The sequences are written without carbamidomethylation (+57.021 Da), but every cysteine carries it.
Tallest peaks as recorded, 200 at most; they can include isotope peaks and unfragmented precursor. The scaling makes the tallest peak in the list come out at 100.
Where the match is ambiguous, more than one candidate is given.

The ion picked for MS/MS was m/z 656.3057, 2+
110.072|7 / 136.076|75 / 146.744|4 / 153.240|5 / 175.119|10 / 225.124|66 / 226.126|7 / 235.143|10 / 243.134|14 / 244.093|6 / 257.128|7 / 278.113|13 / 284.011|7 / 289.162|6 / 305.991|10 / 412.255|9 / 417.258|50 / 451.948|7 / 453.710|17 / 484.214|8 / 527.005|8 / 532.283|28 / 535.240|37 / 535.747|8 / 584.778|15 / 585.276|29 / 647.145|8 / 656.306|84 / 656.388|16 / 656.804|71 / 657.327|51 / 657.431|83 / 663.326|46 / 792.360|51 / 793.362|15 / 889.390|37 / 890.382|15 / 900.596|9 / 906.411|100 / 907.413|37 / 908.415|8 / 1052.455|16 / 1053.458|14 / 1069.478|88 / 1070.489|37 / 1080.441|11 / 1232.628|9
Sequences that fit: {"[Acetyl]-TVYNEMDKNR": "99%"}
Modified residues: acetylation on the N-terminus
Chemical formula: C54H86N16O20S
Calculated mass: 1310.5925 Da
Error: +3.3 ppm
Intensity explained: 75%
Backbone bonds with an ion: 9 of 9
From protein: Endothelin-1 receptor (EDNRA, P25101)
Residues: 331-340
Protein's organism: Homo sapiens
Neutral mass: 1310.597 Da
Order not shown by the fragments: none
Labelled peaks: y_1 (175.119); y_2 (289.162); y_3 (417.258); y_4 (532.283); y_5 (663.326); y_6 (792.360); y_7 (906.411); y_7(2+) (453.710); y_8 (1069.478); y_8(2+) (535.240); y_9(2+) (584.778); b_2 (243.134); y_7-NH3 (889.390); y_8-NH3 (1052.455); b_2-H2O (225.124); prec(2+) (656.306); internal NE (244.093); internal YN (278.113); immonium Y (136.076); b_2-H2O M+1 (226.126); y_8(2+) M+1 (535.747); prec(2+) M+1 (656.804); y_6 M+1 (793.362); y_7 M+1 (907.413); y_7 M+2 (908.415); y_8-NH3 M+1 (1053.458); y_8 M+1 (1070.489)

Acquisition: Organism(s): Homo sapiens. Protease: trypsin. These are HCD spectra.